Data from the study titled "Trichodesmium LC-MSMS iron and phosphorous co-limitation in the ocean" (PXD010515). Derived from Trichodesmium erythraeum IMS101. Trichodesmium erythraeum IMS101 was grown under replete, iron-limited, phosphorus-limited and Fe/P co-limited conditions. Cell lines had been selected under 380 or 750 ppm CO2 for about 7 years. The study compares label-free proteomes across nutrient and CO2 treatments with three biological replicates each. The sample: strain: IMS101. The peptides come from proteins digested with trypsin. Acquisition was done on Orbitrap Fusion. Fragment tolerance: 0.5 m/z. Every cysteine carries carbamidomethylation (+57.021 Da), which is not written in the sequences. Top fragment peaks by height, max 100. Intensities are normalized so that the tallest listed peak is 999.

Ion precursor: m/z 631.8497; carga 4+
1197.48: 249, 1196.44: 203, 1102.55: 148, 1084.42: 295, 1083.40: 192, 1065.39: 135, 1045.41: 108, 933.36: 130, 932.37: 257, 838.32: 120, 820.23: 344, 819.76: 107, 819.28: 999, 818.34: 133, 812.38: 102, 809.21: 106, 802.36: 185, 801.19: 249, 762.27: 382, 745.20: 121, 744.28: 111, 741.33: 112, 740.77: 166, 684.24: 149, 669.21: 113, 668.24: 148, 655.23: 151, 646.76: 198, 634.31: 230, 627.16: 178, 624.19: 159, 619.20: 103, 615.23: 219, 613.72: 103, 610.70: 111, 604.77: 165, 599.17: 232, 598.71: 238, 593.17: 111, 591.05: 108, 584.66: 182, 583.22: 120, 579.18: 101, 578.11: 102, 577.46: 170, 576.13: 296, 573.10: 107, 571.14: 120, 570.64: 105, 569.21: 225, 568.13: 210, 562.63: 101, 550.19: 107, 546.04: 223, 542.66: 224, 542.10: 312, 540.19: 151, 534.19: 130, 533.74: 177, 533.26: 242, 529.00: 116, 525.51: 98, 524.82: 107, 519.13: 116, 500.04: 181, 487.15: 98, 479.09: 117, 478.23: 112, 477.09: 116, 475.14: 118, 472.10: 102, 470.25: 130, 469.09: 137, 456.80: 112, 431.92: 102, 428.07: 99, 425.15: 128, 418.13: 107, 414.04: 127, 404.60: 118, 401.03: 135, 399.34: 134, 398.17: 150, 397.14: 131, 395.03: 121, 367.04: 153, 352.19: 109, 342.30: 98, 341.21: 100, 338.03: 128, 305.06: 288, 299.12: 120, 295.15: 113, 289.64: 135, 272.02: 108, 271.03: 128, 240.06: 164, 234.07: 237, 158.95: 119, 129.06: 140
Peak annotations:
  234.07 y2 +SK
  305.06 y3 +A
  418.13 y4 +I
  475.14 y5 +G
  576.13 y6 +T
  762.27 y8 +EG
  819.28 y9 +G
  932.37 y10 +I
  1102.55 y12 +GL
  569.21 b5
  668.24 b6 +V
  1083.40 b10
  542.10 b10++
  1196.44 b11 +I
  598.71 b11++
  655.23 b12++ +L
  615.23 y7-H2O
  744.28 y8-H2O
  1065.39 b10-H2O
  933.36 y10 isotope
Peptide: LGHNFVGTEQILLGLIGEGTGIASK
How sure: 99%
Calculated mass: 2523.3697 Da | Mass error: +0.0 ppm | Explained intensity: 30% | Bonds covered: 14 of 24 | Protein's organism: Trichodesmium erythraeum | Order not shown by the fragments: L1-F5, G7-Q10, G14-L15, E18-G19, S24-K25